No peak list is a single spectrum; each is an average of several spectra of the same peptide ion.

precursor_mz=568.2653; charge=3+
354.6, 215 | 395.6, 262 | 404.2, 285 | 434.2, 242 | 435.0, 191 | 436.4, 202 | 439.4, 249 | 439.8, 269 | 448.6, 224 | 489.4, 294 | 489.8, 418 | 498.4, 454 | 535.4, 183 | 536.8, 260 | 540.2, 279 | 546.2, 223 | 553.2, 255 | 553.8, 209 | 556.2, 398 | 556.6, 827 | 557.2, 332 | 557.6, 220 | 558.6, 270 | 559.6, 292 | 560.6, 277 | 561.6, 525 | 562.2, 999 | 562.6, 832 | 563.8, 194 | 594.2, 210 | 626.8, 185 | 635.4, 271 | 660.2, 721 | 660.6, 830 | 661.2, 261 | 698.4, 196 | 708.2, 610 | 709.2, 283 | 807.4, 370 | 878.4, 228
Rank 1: QPASPGSTVAVNC[Carbamidomethyl]GSDR
Confidence: high, 99%
Modifications: carbamidomethylation on C13 | Elemental formula: C67H111N23O27S | Calculated mass: 1701.7740 Da | Explained intensity: 43% | Backbone bonds with an ion: 7 of 16 | Order not fixed by the main ion series: Q1-S4, P5-S7, T8-V9, G14-R17
Assignments: 354.6 is y6++ or b8-H2O++, 404.2 is y7++ or b9-H2O++, 434.2 is y4+, 439.8 is y8++ or b10-H2O++, 448.6 is b10++, 489.4 is y9++ or b11-H2O++, 498.4 is b11++, 540.2 is y10++, 562.2 is p-H2O+++, 594.2 is y5+, 635.4 is b13++, 660.6 is y13++, 708.2 is y6+, 709.2 is y6+ iso1, 807.4 is y7+, 878.4 is y8+

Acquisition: Taxon: Danio rerio. Fragmentation type: CID. Fragment masses are of low resolution, good to about 0.5 m/z.